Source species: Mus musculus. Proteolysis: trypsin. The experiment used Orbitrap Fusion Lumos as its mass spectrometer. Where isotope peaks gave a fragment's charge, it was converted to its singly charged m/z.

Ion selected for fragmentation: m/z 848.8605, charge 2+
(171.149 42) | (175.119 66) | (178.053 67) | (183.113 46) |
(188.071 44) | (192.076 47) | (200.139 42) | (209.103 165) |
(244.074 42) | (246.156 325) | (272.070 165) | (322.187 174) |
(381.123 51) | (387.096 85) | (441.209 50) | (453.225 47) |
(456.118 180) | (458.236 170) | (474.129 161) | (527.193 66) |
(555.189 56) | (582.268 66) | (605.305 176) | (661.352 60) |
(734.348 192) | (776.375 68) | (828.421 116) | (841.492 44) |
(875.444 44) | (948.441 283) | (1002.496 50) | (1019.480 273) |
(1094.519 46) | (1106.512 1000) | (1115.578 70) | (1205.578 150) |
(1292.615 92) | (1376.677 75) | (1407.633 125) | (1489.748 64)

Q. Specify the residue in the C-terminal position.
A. It is arginine (R).

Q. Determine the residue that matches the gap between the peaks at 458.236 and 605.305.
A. They sit 147.069 apart, and that matches phenylalanine (F) (residue mass 147.068).

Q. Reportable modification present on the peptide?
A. Yes. To report: carbamidomethylation on C2.

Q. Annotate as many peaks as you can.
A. 175.119: y1, 246.156: y2, 458.236: y4, 605.305: y5, 734.348: y6, 948.441: y8, 1019.480: y9, 1106.512: y10, 1205.578: y11, 1292.615: y12, 1407.633: y13, 441.209: y4-NH3, 272.070: b2-H2O, 387.096: b3-H2O, 474.129: b4-H2O

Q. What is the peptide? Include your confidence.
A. EC(cam)DSVSAVDEFPDAR - 99%

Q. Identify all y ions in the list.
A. y1, y2, y4, y5, y6, y8, y9, y10, y11, y12 and y13.

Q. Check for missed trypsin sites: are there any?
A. No missed cleavages.

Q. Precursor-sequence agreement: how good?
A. The calculated m/z equals 848.8596; accordingly, the error equals +1.1 ppm.

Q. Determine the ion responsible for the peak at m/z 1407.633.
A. You are looking at y13 at m/z 1407.633, which corresponds to the last 13 residues (DSVSAVDEFPDAR), charge 1+.